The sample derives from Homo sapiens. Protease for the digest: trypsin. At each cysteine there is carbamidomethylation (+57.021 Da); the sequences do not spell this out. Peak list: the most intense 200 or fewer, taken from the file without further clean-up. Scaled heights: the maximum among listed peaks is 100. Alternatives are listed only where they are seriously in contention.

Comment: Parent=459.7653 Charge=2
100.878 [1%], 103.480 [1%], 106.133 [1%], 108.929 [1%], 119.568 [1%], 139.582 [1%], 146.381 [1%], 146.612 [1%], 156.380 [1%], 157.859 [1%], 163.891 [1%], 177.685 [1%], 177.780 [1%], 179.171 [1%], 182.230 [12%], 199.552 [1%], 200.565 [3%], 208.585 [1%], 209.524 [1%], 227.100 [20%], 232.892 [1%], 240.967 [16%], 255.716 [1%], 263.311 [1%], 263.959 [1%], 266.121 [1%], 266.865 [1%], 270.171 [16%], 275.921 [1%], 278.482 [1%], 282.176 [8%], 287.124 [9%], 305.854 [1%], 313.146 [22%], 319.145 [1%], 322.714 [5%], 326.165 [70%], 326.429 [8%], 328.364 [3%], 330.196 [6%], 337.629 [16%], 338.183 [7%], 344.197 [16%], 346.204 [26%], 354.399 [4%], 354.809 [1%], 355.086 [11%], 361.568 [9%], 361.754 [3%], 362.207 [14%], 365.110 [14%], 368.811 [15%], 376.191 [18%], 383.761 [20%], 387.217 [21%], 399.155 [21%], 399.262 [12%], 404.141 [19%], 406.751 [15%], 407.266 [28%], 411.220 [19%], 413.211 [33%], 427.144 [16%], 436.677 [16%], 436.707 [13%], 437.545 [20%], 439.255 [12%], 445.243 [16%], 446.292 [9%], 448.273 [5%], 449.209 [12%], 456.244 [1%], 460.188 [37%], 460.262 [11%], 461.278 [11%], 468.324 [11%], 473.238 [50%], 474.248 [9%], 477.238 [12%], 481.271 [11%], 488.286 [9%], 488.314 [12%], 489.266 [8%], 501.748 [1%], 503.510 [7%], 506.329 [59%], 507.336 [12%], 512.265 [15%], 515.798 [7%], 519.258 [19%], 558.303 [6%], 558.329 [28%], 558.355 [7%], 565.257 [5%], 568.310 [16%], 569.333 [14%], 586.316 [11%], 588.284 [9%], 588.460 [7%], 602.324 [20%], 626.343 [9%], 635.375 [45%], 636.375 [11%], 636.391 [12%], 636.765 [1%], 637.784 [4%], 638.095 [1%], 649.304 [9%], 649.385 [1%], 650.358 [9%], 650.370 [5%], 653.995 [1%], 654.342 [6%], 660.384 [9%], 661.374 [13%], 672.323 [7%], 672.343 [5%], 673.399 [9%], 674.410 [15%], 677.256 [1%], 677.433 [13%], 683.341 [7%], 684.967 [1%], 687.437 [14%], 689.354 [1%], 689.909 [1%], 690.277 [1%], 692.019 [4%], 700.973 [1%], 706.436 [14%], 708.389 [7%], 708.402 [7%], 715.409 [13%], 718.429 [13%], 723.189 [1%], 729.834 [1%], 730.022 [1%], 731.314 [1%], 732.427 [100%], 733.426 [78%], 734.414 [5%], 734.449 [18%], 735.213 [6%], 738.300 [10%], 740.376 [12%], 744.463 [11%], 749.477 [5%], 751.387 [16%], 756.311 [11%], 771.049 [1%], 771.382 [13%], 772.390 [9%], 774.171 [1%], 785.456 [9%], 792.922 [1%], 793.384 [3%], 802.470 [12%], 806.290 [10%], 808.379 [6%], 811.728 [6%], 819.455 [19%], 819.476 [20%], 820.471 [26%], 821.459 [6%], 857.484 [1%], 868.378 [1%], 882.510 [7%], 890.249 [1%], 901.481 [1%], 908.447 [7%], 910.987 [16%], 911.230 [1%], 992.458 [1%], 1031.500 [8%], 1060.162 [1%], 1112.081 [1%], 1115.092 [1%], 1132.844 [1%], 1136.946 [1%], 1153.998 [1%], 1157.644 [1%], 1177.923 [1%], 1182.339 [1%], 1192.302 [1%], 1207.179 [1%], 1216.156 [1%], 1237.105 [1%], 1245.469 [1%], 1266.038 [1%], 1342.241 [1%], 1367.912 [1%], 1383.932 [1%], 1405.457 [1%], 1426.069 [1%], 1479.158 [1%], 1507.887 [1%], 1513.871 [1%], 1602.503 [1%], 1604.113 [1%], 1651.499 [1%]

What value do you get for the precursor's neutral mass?
The expression (m/z − 1.00728) × 2 evaluates to 917.516 Da.

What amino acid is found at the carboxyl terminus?
K, lysine.

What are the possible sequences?
VSPEVFLK, 0.98

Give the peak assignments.
732.427 = y6 | 733.426 = y6 iso1 | 506.329 = y4 | 473.238 = int PEVF | 635.375 = y5 | 413.211 = b4 | 407.266 = y3 | 819.455 = y7 | 512.265 = b5 | 715.409 = y6-NH3 | 507.336 = y4 iso1 | 636.375 = y5 iso1 | 489.266 = int EVFL